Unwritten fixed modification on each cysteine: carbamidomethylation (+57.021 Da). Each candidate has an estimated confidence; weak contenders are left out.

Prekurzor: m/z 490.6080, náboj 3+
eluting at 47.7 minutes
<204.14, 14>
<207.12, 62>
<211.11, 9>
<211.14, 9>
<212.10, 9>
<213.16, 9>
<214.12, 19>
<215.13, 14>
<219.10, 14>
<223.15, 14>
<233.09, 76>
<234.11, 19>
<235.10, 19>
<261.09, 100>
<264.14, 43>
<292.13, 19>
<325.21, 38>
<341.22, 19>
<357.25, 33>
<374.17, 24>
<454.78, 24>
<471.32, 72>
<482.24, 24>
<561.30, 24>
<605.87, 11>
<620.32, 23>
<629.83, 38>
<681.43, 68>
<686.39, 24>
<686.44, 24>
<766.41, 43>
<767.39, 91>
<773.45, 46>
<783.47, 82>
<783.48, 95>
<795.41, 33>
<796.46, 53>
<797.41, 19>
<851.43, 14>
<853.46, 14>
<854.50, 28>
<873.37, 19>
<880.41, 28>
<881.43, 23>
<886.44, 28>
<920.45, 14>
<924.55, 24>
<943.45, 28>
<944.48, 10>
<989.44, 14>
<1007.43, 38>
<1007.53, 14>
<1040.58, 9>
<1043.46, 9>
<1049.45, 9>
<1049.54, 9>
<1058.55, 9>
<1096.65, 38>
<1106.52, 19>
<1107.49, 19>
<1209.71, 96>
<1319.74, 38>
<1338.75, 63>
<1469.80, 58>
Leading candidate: MEIATKDPLNPLK (50%); alternatively MEIATKDPLNPIK (50%)
Measured neutral mass: 1468.802 Da
What each peak is for the leading candidate: a2 = 233.09, b2 = 261.09, y6(2+) = 341.22, y3 = 357.25, y6 = 681.43, y7 = 796.46, b8 = 886.44, y8 = 924.55, y10 = 1096.65, y11 = 1209.71, y12 = 1338.75, precursor = 1469.80

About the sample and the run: The origin of the sample is Oncorhynchus mykiss. Sample conditions: material: posterior intestinal mucosa; treatment: mock exposure (sterile tryptic soya broth); time: 3 days post exposure; extract: FASP tryptic digest. Proteolysis was carried out with trypsin. Instrument of acquisition: TripleTOF 5600.